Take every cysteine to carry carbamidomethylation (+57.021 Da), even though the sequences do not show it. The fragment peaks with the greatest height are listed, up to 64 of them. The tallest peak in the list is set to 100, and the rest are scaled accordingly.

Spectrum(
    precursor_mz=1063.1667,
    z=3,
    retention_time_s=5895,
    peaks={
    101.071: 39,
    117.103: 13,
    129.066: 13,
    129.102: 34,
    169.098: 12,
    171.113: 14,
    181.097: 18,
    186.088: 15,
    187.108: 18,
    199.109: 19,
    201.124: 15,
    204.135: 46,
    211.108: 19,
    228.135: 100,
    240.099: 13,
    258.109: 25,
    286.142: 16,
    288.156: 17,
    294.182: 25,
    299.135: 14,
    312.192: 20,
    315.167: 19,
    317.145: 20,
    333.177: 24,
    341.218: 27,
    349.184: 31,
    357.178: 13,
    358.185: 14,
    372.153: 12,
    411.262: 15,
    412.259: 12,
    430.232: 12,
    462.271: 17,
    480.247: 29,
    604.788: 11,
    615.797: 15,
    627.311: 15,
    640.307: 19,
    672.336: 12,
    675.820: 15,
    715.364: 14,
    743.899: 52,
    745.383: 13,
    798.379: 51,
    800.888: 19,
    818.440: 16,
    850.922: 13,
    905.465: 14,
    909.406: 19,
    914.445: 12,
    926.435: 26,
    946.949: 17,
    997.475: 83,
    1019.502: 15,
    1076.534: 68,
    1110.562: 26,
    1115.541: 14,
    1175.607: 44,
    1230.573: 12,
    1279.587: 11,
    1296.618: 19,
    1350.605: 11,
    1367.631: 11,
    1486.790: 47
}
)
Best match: VQLADKYM[+15.9949]NEAALGDANADAIAQGNFFEGK (0.90)
Monoisotopic mass: 3186.4928 Da
Matched intensity: 53%
Protein: Ribulose bisphosphate carboxylase/oxygenase activase, chloroplastic (AXG93_3242s1460, A0A176WIP6)
Residues: 411-440
Taxon: Marchantia polymorpha
Residues the ladder does not order: V1-Q2, D5-Y7, M8-E10, L13-A18, D19-A20, G24-N25, G29-K30
Interpreted peaks:
m/z 101.07: immonium Q
m/z 129.10: y1-18
m/z 171.11: LG internal
m/z 186.09: AN internal
m/z 187.11: y2-17
m/z 204.14: y2
m/z 211.11: b2-17
m/z 228.14: b2
m/z 258.11: ADA internal
m/z 286.14: LGD internal
m/z 315.17: y3-18
m/z 333.18: y3
m/z 341.22: b3
m/z 357.18: ALGD internal
m/z 372.15: DANA internal
m/z 412.26: b4
m/z 480.25: y4
m/z 604.79: b10(2+)
m/z 627.31: y5
m/z 640.31: b11(2+)
m/z 675.82: b12(2+)
m/z 798.38: y7
m/z 818.44: b7
m/z 909.41: y8-17
m/z 926.44: y8
m/z 997.48: y9
m/z 1110.56: y10
m/z 1279.59: b11
m/z 1296.62: y12

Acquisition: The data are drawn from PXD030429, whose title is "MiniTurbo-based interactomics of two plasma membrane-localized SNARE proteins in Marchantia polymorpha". Organism: Marchantia polymorpha. Protein digestion was performed with trypsin. The peptide ions were fragmented by HCD; the mass spectrometer was Q Exactive.